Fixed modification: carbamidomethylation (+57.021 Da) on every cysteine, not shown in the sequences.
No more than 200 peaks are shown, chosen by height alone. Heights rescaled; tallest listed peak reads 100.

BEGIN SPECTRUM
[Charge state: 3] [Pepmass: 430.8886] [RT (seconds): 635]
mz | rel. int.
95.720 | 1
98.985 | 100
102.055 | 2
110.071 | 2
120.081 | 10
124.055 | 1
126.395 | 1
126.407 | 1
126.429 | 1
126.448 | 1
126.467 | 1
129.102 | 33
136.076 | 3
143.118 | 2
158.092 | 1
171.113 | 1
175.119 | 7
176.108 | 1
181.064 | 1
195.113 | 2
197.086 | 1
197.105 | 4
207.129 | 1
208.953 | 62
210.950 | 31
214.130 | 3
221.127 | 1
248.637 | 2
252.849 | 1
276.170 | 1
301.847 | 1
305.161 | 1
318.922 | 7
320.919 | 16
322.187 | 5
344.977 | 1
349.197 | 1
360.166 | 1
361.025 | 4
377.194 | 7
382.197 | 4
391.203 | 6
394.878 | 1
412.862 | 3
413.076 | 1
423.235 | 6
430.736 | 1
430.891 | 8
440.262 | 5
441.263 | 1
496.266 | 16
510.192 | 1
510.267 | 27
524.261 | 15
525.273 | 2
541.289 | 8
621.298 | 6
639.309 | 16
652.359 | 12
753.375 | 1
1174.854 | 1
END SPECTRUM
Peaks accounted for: 175.119 is y1; 322.187 is y2; 423.235 is y3; 510.267 is y4; 639.309 is y5; 214.130 is b2; 377.194 is b3; 524.261 is b4; 652.359 is b5; 391.203 is b6^2+; 158.092 is y1-17; 305.161 is y2-17; 621.298 is y5-18; 197.105 is b2-17; 360.166 is b3-17; 382.197 is b6-18^2+; 349.197 is a3; 496.266 is a4; 430.891 is precursor^3+; 102.055 is Imm-E; 120.081 is Imm-F; 136.076 is Imm-Y
First choice: GRYFKESTFR [highly likely]
Chemical formula: C59H87N17O16
Precursor mass error: -6.0 ppm
Bonds covered: 8 of 9
Source protein: NADP-dependent oxidoreductase domain-containing protein (SMACR_09251, A0A8S8ZJJ8)
Protein positions: 276-285
Residues whose order the peaks leave open: G1-R2

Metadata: Derived from Sordaria macrospora. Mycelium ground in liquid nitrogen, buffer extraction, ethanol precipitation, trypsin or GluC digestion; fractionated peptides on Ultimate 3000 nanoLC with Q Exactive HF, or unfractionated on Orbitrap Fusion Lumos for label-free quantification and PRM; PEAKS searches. Conditions of this sample: strain: R19027 (wild type); genotype: wild type; genome: PRJNA391581; material: mycelium; time: 7 days; medium: BMM liquid medium; method: trypsin digestion, pH 8. Proteins were proteolysed with trypsin.